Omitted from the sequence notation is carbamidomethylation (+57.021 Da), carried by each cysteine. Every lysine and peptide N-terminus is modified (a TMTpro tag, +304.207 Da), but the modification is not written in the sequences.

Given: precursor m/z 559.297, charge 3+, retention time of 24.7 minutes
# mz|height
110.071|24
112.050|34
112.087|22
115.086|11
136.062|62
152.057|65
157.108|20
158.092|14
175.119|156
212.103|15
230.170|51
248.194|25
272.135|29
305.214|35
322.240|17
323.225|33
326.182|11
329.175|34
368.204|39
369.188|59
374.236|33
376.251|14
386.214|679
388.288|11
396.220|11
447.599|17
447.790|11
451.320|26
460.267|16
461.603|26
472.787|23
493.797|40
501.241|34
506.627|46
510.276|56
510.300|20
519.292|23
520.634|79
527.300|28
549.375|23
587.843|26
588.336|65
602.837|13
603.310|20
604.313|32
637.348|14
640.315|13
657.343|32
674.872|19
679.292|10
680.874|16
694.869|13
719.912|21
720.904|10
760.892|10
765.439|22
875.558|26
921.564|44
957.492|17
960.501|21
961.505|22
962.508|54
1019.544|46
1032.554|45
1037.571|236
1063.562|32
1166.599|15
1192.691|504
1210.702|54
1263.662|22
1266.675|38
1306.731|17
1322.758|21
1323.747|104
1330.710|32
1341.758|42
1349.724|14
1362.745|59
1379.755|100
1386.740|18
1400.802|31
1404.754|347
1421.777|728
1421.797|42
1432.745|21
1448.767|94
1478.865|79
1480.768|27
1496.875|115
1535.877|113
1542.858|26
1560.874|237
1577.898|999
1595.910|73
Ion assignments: 175.119 (y1) | 386.214 (y3) | 501.241 (y4) | 657.343 (y5) | 329.175 (y5++) | 602.837 (y7++) | 1019.544 (b3) | 510.276 (b3++) | 157.108 (y1-H2O) | 158.092 (y1-NH3) | 272.135 (y2-NH3) | 368.204 (y3-H2O) | 369.188 (y3-NH3) | 640.315 (y5-NH3) | 921.564 (b3-H3PO4) | 1192.691 (b5-H3PO4) | 112.087 (immonium R-NH3) | 305.214 (tag ion)
Possible identities:
1. S(ph)KDRDPNR	99%
Modifications: phosphorylation on S1 | Calculated monoisotopic mass: 1674.8700 Da | Matched intensity: 27% | Cleavages seen: 5 of 7 | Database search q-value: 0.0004 | From protein: RNA-binding protein 27 (Rbm27, Q5SFM8) | Location: 187-194 | Precursor neutral mass: 1674.869 Da | Stretches of unproven order: K2-D3, P6-N7

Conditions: The sample derives from Mus musculus. Recorded for this sample: material: chondrocytes; extract: phosphopeptide enriched (Fe-NTA); fraction: 07. Digestion protease: trypsin. Instrument used: Orbitrap Fusion Lumos.